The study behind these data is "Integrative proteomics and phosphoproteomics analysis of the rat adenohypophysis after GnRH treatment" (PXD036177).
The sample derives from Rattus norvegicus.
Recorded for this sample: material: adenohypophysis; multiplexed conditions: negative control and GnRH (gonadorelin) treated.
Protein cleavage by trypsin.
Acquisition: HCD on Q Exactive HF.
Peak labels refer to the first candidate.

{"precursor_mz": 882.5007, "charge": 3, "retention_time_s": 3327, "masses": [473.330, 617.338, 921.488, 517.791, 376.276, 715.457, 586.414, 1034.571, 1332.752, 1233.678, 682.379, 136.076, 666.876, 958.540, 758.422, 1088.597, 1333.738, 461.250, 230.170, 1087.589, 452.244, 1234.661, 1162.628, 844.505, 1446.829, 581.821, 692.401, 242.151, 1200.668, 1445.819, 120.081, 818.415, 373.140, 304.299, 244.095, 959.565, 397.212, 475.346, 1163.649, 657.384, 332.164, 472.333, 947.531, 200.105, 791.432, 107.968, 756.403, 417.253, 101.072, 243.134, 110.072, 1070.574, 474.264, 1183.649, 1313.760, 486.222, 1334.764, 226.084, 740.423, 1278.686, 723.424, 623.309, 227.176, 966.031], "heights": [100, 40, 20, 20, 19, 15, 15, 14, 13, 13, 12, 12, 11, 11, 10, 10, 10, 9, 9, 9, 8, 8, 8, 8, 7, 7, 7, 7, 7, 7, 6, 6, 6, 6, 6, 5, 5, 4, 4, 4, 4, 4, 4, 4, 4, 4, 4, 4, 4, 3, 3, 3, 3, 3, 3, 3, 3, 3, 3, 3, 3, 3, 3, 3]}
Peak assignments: 376.28 is y1 +K(tmt), 473.33 is y2 +P, 586.41 is y3 +L, 715.46 is y4 +E, 844.51 is y5 +E, 958.54 is y6 +N, 1087.59 is y7 +E, 1200.67 is y8 +L, 1313.76 is y9 +I, 657.38 is b4, 758.42 is b5 +T, 921.49 is b6 +Y, 1034.57 is b7 +L, 1162.63 is b8 +Q, 1233.68 is b9 +A, 1332.75 is b10 +V, 1445.82 is b11 +I, 1070.57 is y7-NH3, 1183.65 is y8-NH3, 740.42 is b5-H2O, 200.11 is int QA, 226.08 is int EN-H2O, 227.18 is int IL, 242.15 is int LQ, 243.13 is int LE, 244.10 is int EN, 486.22 is int LENE, 101.07 is Imm-Q, 136.08 is Imm-Y, 230.17 is cleaved tag, 1088.60 is y7 isotope, 1446.83 is b11 isotope
Best match: (tmt)-QGLETYLQAVILENEELPK(tmt) [0.99]
Formula: C114[13C]8H199N25[15N]2O37; Precursor error: +2.8 ppm; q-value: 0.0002; Protein's organism: Rattus norvegicus; Neutral mass: 2644.480 Da; Residues the ladder does not order: Q1-E4